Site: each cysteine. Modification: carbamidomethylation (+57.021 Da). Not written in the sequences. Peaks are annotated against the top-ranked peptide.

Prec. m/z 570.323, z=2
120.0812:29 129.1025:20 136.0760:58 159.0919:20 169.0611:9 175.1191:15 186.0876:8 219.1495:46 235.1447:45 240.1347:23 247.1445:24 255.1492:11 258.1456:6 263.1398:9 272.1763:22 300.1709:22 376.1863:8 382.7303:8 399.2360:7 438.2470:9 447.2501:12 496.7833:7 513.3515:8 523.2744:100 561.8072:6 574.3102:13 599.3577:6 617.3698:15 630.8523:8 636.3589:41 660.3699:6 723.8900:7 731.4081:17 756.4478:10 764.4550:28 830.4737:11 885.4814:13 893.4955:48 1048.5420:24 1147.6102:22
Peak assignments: 120.0812 (imm F), 175.1191 (y1), 219.1495 (a2), 240.1347 (int(EK-H2O)), 247.1445 (b2), 258.1456 (int(EK)), 376.1863 (b3), 382.7303 (y6^2), 438.2470 (y7-H2O^2), 447.2501 (y7^2), 496.7833 (y8^2), 523.2744 (y4), 561.8072 (prec-NH3^2), 599.3577 (b5-H2O), 617.3698 (b5), 636.3589 (y5), 764.4550 (y6), 893.4955 (y7)
Candidate peptides: {"FVEKLPNHR": "99%"}
PTMs: none | Elemental formula: C52H82N16O13 | Bonds covered: 6 of 8 | Protein: AMSH-like protease (STAMBPL1, Q96FJ0) | Species: Homo sapiens

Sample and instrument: Source organism: Homo sapiens. Fragmentation type: HCD.